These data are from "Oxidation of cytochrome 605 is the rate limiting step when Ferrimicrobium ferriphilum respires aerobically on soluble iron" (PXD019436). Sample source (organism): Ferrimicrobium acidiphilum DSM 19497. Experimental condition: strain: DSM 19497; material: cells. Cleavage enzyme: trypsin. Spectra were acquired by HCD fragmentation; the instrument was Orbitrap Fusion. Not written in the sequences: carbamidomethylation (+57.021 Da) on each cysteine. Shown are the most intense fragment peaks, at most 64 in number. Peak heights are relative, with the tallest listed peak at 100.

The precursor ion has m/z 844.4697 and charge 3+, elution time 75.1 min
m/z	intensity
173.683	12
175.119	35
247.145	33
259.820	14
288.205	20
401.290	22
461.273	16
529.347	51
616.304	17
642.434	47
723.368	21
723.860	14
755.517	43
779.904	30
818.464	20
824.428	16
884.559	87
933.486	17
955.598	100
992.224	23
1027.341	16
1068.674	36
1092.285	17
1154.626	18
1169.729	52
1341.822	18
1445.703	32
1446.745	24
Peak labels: 175.119 (y1 +R), 288.205 (y2 +L), 401.290 (y3 +L), 529.347 (y4 +Q), 642.434 (y5 +L), 755.517 (y6 +I), 884.559 (y7 +E), 955.598 (y8 +A), 1068.674 (y9 +L), 1169.729 (y10 +T), 247.145 (b2 +VF), 461.273 (b4 +LT)
Peptide candidates:
1. VFLTDGLADSTELTLAEILQLLR [0.99]
PTMs: none | Calculated monoisotopic mass: 2530.3894 Da | Mass error: -0.8 ppm | Intensity explained: 64% | Source protein: Multifunctional 2-oxoglutarate metabolism enzyme (kgd, A0A0D8FS52) | Protein positions: 481-503 | Protein's organism: Ferrimicrobium acidiphilum | Observed mass: 2530.387 Da | Stretches of unproven order: V1-F2, L3-T4, D5-L13